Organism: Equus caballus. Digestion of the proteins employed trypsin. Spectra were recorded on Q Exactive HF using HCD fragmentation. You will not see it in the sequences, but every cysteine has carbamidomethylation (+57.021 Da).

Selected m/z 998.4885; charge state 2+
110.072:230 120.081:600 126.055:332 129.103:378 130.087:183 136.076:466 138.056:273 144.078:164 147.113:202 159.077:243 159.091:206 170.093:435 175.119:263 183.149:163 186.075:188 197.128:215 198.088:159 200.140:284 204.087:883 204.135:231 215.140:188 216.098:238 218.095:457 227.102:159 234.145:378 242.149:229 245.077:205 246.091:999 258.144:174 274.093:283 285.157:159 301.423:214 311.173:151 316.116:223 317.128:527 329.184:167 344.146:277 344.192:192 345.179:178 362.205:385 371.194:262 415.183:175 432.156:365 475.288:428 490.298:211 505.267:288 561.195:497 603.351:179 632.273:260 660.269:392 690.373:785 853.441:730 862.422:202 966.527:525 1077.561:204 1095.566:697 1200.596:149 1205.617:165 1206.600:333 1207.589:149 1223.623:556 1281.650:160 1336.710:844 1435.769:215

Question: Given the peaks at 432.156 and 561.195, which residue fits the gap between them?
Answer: Spacing 129.039 -> glutamate (E), residue mass 129.043.

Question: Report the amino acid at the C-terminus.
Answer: Lysine (K).

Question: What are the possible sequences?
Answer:
#1 NMADEVIQEIYSQIQSK, secure, 99%

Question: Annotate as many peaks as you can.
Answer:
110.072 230 unassigned
120.081 600 unassigned
126.055 332 unassigned
129.103 378 y1-H2O
130.087 183 y1-NH3
136.076 466 Imm-Y
138.056 273 unassigned
144.078 164 unassigned
147.113 202 y1
159.077 243 unassigned
159.091 206 unassigned
170.093 435 unassigned
175.119 263 unassigned
183.149 163 unassigned
186.075 188 unassigned
197.128 215 unassigned
198.088 159 SQ-H2O internal
200.140 284 unassigned
204.087 883 unassigned
204.135 231 unassigned
215.140 188 unassigned
216.098 238 SQ internal
218.095 457 a2
227.102 159 unassigned
234.145 378 y2
242.149 229 IQ internal
245.077 205 DE internal
246.091 999 b2
258.144 174 unassigned
274.093 283 unassigned
285.157 159 unassigned
301.423 214 unassigned
311.173 151 SQI-H2O internal
316.116 223 ADE internal
317.128 527 b3
329.184 167 SQI internal
344.146 277 DEV internal
344.192 192 y3-H2O
345.179 178 y3-NH3
362.205 385 y3
371.194 262 IQE internal
415.183 175 ADEV internal
432.156 365 b4
475.288 428 y4
490.298 211 unassigned
505.267 288 unassigned
561.195 497 b5
603.351 179 y5
632.273 260 a6
660.269 392 b6
690.373 785 y6
853.441 730 y7
862.422 202 unassigned
966.527 525 y8
1077.561 204 y9-H2O
1095.566 697 y9
1200.596 149 unassigned
1205.617 165 y10-H2O
1206.600 333 y10-NH3
1207.589 149 unassigned
1223.623 556 y10
1281.650 160 unassigned
1336.710 844 y11
1435.769 215 y12